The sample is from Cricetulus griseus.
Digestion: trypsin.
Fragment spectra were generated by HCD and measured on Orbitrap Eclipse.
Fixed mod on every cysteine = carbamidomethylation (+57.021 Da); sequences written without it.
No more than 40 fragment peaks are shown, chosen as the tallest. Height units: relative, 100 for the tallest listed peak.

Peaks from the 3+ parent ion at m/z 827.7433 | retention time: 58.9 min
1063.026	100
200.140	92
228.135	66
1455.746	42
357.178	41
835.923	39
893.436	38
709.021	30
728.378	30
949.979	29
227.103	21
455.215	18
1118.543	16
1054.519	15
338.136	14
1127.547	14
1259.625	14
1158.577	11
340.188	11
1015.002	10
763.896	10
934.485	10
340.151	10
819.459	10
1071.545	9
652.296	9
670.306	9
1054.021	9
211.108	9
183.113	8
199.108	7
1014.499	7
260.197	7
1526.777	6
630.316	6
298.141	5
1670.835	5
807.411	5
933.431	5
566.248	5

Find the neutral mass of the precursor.
Applying (m/z − 1.00728) × 3 yields 2480.208 Da.

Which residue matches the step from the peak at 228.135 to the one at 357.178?
Observed 129.043, residue mass 129.043, matched to glutamate (E).

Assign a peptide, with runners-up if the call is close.
NIEPELDGSAPVTSHDSSTNGLIK
Conf.: 99%

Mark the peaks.
1063.03 y21++
200.14 a2
228.14 b2
1455.75 y14
357.18 b3
835.92 y17++
893.44 y18++
709.02 y21+++
728.38 y14++
949.98 y19++
227.10 int(EP)
455.22 int(PELD)
1118.54 y22-H2O++
1054.52 y10-NH3
1127.55 y22++
1259.63 y12
1158.58 y11
340.19 int(IEP)
1015.00 y20++ M+1
763.90 y15++
934.49 y9
340.15 b3-NH3
819.46 y8
1071.55 y10
1054.02 y21-H2O++
211.11 b2-NH3
199.11 int(EP-CO)
1014.50 y20++
260.20 y2
1526.78 y15
630.32 y12++
1670.84 y17
807.41 y16++
566.25 b5-NH3